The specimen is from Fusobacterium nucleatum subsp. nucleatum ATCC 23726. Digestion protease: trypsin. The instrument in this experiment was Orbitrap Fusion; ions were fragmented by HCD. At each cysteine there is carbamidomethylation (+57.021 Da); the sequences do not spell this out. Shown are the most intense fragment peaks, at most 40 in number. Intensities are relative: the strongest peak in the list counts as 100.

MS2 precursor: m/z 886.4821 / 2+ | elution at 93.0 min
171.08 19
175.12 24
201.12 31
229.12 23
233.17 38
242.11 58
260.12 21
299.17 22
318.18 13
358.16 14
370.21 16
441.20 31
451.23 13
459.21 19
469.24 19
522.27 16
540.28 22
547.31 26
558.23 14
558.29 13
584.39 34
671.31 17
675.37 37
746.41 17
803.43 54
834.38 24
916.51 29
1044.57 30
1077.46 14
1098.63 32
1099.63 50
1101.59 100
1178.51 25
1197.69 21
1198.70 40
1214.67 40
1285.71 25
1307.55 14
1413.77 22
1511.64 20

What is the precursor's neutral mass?
From (m/z − 1.00728) × 2 we get 1770.950 Da.

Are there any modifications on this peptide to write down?
No modifications to list.

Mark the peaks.
547.31: y5, 675.37: y7, 746.41: y8, 803.43: y9, 916.51: y10, 1044.57: y12, 1101.59: y13, 1214.67: y14, 1285.71: y15, 1413.77: y17, 260.12: b3, 558.29: b7, 171.08: b2-H2O, 242.11: b3-H2O, 469.24: b6-H2O, 540.28: b7-H2O, 299.17: internal AVGA

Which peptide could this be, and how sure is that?
STAVGAAIGGALGAGAGELTK, probability 99%

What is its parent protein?
YMGG-like Gly-zipper domain-containing protein (HMPREF0397_0433, D5RB48), residues 45 to 65.

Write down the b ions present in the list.
b3 and b7.